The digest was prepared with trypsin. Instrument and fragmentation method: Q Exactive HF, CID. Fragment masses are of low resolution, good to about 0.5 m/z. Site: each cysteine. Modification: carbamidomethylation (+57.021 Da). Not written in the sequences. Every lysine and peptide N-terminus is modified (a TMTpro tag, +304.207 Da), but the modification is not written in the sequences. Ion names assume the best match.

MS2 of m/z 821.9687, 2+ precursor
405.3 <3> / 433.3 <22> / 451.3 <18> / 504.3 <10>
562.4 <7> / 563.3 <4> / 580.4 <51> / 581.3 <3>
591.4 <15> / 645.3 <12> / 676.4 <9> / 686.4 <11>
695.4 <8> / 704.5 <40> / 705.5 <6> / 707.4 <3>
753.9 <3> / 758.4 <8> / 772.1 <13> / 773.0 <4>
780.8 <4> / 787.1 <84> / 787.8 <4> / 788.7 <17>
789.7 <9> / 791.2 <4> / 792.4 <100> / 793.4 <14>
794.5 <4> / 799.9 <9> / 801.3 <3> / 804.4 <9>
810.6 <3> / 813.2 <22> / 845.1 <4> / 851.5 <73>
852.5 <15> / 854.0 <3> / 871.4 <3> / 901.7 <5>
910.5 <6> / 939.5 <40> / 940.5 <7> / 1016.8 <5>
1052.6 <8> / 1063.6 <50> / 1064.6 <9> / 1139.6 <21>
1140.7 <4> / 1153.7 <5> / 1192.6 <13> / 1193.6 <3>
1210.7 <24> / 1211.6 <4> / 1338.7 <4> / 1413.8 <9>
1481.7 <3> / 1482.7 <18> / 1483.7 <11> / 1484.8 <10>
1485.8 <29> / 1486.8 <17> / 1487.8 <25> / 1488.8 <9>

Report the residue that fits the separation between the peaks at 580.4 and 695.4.
With a residue mass of 115.0, aspartate (D) matches the gap of 115.0.

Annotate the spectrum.
451.3 y1 +K | 580.4 y2 +E | 695.4 y3 +D | 792.4 y4 +P | 939.5 y5 +F | 1052.6 y6 +L | 1139.6 y7 +S | 1210.7 y8 +A | 433.3 b1 +Q | 504.3 b2 +A | 591.4 b3 +S | 704.5 b4 +L | 851.5 b5 +F | 1063.6 b7 +PD | 1192.6 b8 +E | 562.4 y2-H2O | 686.4 b4-H2O | 405.3 a1 | 676.4 a4 | 813.2 precursor-H2O(2+) | 581.3 y2 M+1 | 705.5 b4 M+1 | 793.4 y4 M+1 | 852.5 b5 M+1 | 940.5 y5 M+1 | 1064.6 b7 M+1 | 1140.7 y7 M+1 | 1211.6 y8 M+1

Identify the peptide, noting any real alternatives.
QASLFPDEK
Match confidence: 99%
Runners-up: none close

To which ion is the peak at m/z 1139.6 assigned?
What appears at m/z 1139.6 is y7, namely the last 7 residues (SLFPDEK), charge 1+.

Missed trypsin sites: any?
Count: 0.

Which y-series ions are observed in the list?
y1, y2, y3, y4, y5, y6, y7 and y8.

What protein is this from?
Exosome complex component 10 (EXOSC10, Q01780), residues 634 to 642.